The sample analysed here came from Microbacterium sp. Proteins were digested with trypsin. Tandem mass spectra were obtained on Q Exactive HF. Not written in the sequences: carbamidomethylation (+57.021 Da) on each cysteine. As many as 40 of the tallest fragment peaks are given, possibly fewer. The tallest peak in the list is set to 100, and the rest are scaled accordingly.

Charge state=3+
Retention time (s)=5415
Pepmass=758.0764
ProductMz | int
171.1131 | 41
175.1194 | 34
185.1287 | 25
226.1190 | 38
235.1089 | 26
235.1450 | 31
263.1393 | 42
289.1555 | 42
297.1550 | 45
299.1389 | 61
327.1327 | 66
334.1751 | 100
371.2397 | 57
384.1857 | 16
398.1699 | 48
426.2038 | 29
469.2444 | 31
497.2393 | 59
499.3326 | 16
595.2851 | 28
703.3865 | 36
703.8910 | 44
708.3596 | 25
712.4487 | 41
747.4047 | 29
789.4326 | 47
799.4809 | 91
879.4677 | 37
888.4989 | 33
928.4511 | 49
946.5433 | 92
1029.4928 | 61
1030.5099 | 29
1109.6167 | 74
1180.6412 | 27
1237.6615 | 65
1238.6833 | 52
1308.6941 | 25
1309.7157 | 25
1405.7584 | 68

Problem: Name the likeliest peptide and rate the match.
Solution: VAYYVIASPAGAYFSGGVKPVR
How sure: very high, 99%
Next best: none close

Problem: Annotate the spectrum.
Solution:
- 171.1131: b2
- 175.1194: y1
- 185.1287: int IA
- 226.1190: int PAG
- 235.1089: int AY
- 235.1450: int YV-CO
- 263.1393: int YV
- 297.1550: int PAGA
- 299.1389: int YY-CO
- 327.1327: int YY
- 334.1751: b3
- 371.2397: y3
- 398.1699: int AYY
- 426.2038: int YYV
- 469.2444: a4
- 497.2393: b4
- 499.3326: y4
- 703.3865: y14²⁺
- 703.8910: y14²⁺ iso1
- 712.4487: y7
- 799.4809: y8
- 888.4989: y18²⁺
- 946.5433: y9
- 1109.6167: y10
- 1180.6412: y11
- 1237.6615: y12
- 1308.6941: y13
- 1405.7584: y14

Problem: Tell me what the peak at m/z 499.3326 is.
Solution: Peak at m/z 499.3326, assigned y4: the last 4 residues (KPVR), charge 1+.

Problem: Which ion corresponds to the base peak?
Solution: The signal at m/z 334.1751 is annotated b3: the first 3 residues (VAY), charge 1+.

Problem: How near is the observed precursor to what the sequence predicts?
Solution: Calculated m/z: 758.0757; error: +1.0 ppm.

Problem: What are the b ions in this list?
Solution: b2, b3 and b4.